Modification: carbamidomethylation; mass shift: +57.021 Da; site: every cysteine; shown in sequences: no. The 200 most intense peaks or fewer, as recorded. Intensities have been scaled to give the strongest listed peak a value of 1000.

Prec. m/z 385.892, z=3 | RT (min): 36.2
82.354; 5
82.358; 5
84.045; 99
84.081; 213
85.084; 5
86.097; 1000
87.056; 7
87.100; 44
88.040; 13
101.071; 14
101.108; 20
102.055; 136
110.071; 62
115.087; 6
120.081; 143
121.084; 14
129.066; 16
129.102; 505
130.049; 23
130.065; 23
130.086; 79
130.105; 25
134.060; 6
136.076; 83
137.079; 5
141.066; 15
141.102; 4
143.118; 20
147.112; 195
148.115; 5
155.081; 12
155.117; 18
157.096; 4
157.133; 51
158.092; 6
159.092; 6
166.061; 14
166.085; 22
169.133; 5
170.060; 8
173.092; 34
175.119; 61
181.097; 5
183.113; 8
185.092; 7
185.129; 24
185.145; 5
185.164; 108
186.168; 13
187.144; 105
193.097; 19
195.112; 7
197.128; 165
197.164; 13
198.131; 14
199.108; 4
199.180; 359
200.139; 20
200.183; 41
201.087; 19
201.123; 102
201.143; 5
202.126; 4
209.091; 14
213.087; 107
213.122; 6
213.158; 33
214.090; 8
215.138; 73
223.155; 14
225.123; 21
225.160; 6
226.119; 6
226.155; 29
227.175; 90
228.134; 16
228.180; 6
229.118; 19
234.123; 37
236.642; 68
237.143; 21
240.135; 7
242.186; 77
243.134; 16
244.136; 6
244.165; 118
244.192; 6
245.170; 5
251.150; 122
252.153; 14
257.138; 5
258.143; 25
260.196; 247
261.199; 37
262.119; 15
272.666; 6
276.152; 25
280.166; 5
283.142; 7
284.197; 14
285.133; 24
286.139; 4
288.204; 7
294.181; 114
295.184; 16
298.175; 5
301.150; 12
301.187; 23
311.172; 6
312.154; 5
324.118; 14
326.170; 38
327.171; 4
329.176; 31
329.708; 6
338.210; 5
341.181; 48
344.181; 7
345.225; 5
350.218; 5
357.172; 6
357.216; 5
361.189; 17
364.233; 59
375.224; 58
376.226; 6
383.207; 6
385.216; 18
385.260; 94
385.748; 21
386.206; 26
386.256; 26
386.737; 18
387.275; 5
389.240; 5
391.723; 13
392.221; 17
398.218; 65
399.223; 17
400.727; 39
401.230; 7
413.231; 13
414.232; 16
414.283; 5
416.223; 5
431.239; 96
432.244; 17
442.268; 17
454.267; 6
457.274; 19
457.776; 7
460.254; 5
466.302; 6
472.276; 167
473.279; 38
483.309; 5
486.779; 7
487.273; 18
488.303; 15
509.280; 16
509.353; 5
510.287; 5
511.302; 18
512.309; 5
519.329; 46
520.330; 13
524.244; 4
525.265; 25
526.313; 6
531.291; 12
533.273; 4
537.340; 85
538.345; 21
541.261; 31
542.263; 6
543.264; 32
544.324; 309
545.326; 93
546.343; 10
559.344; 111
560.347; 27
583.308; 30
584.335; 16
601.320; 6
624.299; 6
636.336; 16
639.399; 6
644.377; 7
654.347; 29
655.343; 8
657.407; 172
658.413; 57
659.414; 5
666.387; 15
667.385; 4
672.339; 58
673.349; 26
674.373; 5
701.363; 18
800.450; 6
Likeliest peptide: ELLKAEPDLK (prob. 99%)
Elemental formula: C52H90N12O17; Calculated mass: 1154.6547 Da; Explained intensity: 43%; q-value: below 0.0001; Protein: CRAL-TRIO domain-containing protein (100120907, A0A7M7GDK3); Protein's organism: Nasonia vitripennis; Observed mass: 1154.654 Da; Residues the ladder does not order: E1-L2, K4-A5
Fragment matches: 84.045 -> E-H2O immonium, 84.081 -> K-NH3 immonium, 85.084 -> K-NH3 immonium iso1, 86.097 -> L/I immonium, 87.100 -> L/I immonium iso1, 88.040 -> D immonium, 101.108 -> K immonium, 102.055 -> a1, 129.102 -> y1-H2O, 130.086 -> y1-NH3, 147.112 -> y1, 148.115 -> y1 iso1, 215.138 -> a2, 225.123 -> b2-H2O, 236.642 -> y4++, 237.143 -> y4++ iso1, 242.186 -> y2-H2O, 243.134 -> b2, 244.136 -> b2 iso1, 260.196 -> y2, 261.199 -> y2 iso1, 326.170 -> internal-PDL, 327.171 -> internal-PDL iso1, 338.210 -> b3-H2O, 357.216 -> y3-H2O, 375.224 -> y3, 376.226 -> y3 iso1, 391.723 -> y7-H2O++, 400.727 -> y7++, 401.230 -> y7++ iso1, 442.268 -> internal-LKAE, 454.267 -> y4-H2O, 457.274 -> y8++, 457.776 -> y8++ iso1, 466.302 -> b4-H2O, 472.276 -> y4, 473.279 -> y4 iso1, 537.340 -> b5-H2O, 538.345 -> b5-H2O iso1, 583.308 -> y5-H2O, 601.320 -> y5, 654.347 -> y6-H2O, 666.387 -> b6-H2O, 667.385 -> b6-H2O iso1, 800.450 -> y7

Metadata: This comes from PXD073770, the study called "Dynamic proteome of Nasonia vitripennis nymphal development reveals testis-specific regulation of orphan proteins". Taxon: Nasonia vitripennis. Proteolysis was carried out with trypsin. Instrument = Q Exactive HF.